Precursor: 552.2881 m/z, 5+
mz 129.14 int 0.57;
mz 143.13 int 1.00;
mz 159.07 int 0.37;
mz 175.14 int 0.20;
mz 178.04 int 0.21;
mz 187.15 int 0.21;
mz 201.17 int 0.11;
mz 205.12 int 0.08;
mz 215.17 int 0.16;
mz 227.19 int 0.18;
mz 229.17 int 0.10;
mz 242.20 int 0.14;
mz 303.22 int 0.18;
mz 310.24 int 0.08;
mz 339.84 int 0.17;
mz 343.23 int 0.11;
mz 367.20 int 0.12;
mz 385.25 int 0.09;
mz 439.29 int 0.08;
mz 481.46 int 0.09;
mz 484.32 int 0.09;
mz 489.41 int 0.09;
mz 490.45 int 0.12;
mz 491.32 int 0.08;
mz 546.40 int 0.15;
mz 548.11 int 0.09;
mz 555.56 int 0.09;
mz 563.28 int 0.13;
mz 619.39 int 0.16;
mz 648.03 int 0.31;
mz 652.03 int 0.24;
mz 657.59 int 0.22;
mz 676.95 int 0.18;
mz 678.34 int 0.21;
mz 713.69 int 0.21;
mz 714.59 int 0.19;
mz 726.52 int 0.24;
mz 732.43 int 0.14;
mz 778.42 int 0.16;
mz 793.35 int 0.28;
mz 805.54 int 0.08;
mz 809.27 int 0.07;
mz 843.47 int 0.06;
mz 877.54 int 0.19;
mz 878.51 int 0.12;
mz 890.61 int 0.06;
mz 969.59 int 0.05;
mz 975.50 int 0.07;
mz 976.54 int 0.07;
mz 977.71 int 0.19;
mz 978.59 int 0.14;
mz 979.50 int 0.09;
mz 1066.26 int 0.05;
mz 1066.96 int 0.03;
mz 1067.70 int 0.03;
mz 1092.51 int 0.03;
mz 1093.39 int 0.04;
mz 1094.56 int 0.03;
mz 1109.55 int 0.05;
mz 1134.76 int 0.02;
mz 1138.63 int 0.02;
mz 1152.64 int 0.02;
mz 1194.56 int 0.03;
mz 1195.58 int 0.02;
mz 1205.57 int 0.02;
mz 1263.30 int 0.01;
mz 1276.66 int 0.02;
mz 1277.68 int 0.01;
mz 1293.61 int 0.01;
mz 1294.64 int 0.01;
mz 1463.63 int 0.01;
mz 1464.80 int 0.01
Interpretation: EASGHIPQGTLFPEEDAVPKPALEPK
Estimated confidence: 0.55
Alternatives: anything else (confidence 0.45)
Neutral mass: 2756.404 Da
Peaks accounted for: y(1)-H2O = 129.14, y(3)²⁺ = 187.15, b(2) = 201.17, y(2)-NH3 = 227.19, b(9)²⁺ = 439.29, b(11)²⁺ = 546.40, y(22)³⁺ = 805.54, b(9) = 877.54, b(9)+i = 878.51, y(18)²⁺ = 969.59, y(21)²⁺ = 1138.63, b(14) = 1464.80

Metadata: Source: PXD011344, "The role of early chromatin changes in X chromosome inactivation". The sample originates from Mus musculus. enzyme=trypsin. Mass spectrometer Orbitrap Fusion, fragmentation HCD. Fragment masses are of low resolution, good to about 0.5 m/z.